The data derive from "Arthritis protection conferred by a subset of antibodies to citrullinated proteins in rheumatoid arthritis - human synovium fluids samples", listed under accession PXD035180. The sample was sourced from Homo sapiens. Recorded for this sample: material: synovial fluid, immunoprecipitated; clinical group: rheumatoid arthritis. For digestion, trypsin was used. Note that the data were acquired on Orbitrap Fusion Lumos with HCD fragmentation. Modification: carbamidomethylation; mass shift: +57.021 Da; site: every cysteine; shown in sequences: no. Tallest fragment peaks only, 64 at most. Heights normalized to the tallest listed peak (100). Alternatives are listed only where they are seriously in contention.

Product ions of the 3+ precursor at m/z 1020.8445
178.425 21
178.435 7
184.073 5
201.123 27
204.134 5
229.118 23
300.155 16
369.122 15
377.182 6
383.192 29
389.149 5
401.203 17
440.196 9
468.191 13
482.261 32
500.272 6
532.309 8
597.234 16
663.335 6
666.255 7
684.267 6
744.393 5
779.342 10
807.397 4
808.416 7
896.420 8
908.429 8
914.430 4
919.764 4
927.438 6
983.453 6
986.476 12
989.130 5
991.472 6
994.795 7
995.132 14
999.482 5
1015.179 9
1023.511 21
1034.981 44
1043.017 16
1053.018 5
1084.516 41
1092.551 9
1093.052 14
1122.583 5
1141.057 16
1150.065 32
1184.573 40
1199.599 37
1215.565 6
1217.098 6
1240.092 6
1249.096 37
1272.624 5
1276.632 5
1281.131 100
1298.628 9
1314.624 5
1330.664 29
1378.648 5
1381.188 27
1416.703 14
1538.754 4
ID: DLATVYVDVLK(fo)DSGRDYVSQFEGSALGK, moderate, 75%; else DLATVYVDVLKDS(fo)GRDYVSQFEGSALGK, very weak, 10%
Too few site-determining ions to place the modification firmly.
Organism: Homo sapiens; Neutral mass: 3059.512 Da
Annotated peaks (top candidate):
| m/z | ion |
|---|---|
| 204.134 | y2+ |
| 532.309 | y6+ |
| 808.416 | y8+ |
| 1023.511 | y10+ |
| 1122.583 | y11+ |
| 807.397 | y15++ |
| 908.429 | y17++ |
| 986.476 | y18++ |
| 1043.017 | y19++ |
| 1092.551 | y20++ |
| 1150.065 | y21++ |
| 1199.599 | y22++ |
| 1281.131 | y23++ |
| 1330.664 | y24++ |
| 1381.188 | y25++ |
| 1416.703 | y26++ |
| 229.118 | b2+ |
| 300.155 | b3+ |
| 401.203 | b4+ |
| 500.272 | b5+ |
| 663.335 | b6+ |
| 1538.754 | y14-H2O+ |
| 1141.057 | y21-H2O++ |
| 1272.624 | y23-NH3++ |
| 383.192 | b4-H2O+ |
| 482.261 | b5-H2O+ |
| 744.393 | b7-H2O+ |
| 201.123 | a2+ |
| 1093.052 | y20++ M+1 |